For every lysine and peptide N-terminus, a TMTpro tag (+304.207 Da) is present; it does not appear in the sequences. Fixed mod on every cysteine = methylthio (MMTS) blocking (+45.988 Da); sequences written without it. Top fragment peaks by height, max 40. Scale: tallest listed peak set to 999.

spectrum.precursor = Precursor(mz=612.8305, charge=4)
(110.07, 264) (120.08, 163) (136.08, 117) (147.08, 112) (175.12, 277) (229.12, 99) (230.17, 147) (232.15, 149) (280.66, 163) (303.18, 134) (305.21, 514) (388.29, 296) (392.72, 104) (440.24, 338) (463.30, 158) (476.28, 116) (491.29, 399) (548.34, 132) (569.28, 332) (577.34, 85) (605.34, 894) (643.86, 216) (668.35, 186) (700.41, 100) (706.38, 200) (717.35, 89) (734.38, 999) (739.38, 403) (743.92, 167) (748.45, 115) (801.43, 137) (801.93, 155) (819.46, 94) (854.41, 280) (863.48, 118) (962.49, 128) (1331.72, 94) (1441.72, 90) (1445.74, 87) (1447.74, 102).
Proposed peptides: {"WNELDSLKDAVEHQR": "99%"}
Calculated monoisotopic mass: 2447.3054 Da
Mass error: -5.1 ppm
Bonds covered: 14 of 14
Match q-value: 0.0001
Species: Homo sapiens
Order not fixed by the main ion series: none
Fragment ions:
110.07  immonium H
175.12  y1
229.12  internal-LD
303.18  y2
305.21  tag ion
440.24  y3
463.30  a1
491.29  b1
548.34  internal-KD
569.28  y4
577.34  a2
605.34  b2
643.86  y8 2+
668.35  y5
700.41  y9 2+
706.38  a3
717.35  b3-NH3
734.38  b3
739.38  y6
743.92  y10 2+
748.45  internal-DSLK
801.43  y11 2+
801.93  y11 2+ isotope
854.41  y7
962.49  b5

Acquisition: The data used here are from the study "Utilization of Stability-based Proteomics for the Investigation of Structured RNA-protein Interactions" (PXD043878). Source species: Homo sapiens. Conditions of this sample: strain: LNCaP; material: nuclear lysate. Digestion of the proteins employed trypsin. The measurements used Orbitrap Exploris 480 as the mass spectrometer and HCD for fragmentation.